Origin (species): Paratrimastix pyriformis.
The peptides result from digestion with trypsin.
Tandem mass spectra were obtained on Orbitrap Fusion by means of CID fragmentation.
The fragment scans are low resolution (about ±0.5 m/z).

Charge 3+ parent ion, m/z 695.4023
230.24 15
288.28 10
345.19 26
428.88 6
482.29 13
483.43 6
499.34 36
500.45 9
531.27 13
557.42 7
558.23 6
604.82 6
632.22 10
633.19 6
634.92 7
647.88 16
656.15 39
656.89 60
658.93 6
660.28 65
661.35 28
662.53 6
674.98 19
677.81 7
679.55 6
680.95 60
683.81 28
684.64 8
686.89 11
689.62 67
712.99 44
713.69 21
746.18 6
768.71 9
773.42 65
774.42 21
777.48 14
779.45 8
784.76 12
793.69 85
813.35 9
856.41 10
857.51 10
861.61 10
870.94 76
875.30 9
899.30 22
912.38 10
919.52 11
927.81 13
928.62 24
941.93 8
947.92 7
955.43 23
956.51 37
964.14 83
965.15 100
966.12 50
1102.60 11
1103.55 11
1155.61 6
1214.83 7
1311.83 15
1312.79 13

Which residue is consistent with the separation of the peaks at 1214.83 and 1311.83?
The spacing comes out at 97.00. That corresponds to proline (P), residue mass 97.05.

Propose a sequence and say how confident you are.
(tmt)-DWELPTGTVK(tmt)PNLR
How sure: near certain

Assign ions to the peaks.
mz,ion
793.69,b10 2+
870.94,y13 2+
689.62,prec-H2O 3+
660.28,b3
773.42,b4
656.89,y10 2+
712.99,y11 2+
499.34,y4
661.35,b3 isotope
345.19,b1
955.43,b13 2+
899.30,b12 2+
774.42,b4 isotope
647.88,y10-NH3 2+ or y10-H2O 2+
1311.83,y10
777.48,y12 2+
531.27,b2
482.29,y4-NH3
1312.79,y10 isotope
861.61,y13-H2O 2+
288.28,y2
768.71,y12-H2O 2+
500.45,y4 isotope
1214.83,y9
557.42,y8 2+
428.88,y5 2+
483.43,y4-NH3 isotope

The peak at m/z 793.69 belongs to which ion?
m/z 793.69 represents b10 2+, namely the first 10 residues (DWELPTGTVK), charge 2+.

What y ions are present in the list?
y2, y4, y5, y8, y9, y10, y11, y12 and y13.

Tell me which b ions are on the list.
b1, b2, b3, b4, b10, b12 and b13.

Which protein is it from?
Uncharacterized protein (PAPYR_7806, A0ABQ8UC66), residues 112 to 125.